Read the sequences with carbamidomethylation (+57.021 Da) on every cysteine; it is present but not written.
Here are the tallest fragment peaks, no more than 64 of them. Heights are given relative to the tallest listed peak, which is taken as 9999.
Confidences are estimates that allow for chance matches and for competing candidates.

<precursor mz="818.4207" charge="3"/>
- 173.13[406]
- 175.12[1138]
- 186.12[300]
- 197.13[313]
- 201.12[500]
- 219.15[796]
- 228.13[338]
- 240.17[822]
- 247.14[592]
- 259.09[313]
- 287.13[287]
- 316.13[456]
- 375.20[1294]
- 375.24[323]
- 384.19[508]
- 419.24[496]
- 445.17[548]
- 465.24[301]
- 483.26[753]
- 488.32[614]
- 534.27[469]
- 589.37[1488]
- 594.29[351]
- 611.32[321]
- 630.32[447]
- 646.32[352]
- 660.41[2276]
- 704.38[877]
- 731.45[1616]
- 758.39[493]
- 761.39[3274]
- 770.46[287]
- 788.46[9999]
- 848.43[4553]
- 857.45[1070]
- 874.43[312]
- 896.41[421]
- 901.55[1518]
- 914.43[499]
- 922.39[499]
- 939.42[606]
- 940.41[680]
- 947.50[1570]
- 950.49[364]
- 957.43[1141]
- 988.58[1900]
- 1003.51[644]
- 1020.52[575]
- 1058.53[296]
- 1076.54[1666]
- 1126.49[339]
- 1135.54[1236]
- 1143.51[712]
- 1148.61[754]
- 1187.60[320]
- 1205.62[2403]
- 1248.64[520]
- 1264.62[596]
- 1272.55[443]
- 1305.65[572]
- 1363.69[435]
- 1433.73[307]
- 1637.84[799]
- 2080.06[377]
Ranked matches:
- FVQPGTQVYDLGCSLGAATLSIR (confidence 99%)
Modified residues: only the fixed ones | Chemical formula: C108H173N29O34S | Calculated mass: 2452.2420 Da | Bond coverage: 18 of 22 | Source protein: Carboxy-S-adenosyl-L-methionine synthase (cmoA, A0A7H8UGT7) | Location: 53-75 | Species: Enterobacter cloacae | Measured neutral mass: 2452.240 Da | Stretches of unproven order: F1-V2, P4-T6, S21-I22
Fragment assignments: 175.12 [y1], 375.24 [y3], 488.32 [y4], 589.37 [y5], 660.41 [y6], 731.45 [y7], 788.46 [y8], 901.55 [y9], 988.58 [y10], 1148.61 [y11], 1433.73 [y14], 247.14 [b2], 375.20 [b3], 630.32 [b6], 758.39 [b7], 857.45 [b8], 1020.52 [b9], 1135.54 [b10], 1248.64 [b11], 1305.65 [b12], 770.46 [y8-H2O], 219.15 [a2], 173.13 [int SL-CO], 201.12 [int SL], 228.13 [int VQ], 287.13 [int GTQ], 384.19 [int QPGT], 483.26 [int PGTQV], 646.32 [int PGTQVY]

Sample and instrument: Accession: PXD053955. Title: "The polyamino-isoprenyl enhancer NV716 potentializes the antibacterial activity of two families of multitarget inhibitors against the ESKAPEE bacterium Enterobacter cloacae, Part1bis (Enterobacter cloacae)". Species: Enterobacter cloacae. Conditions of this sample: strain: ATCC 23355; material: cell lysate; extract: streptavidin enrichment of click-labelled proteins. Enzymatic digestion was performed using trypsin. Instrument of acquisition: Q Exactive Plus. The software merged each recognised isotope cluster into one peak at charge 1.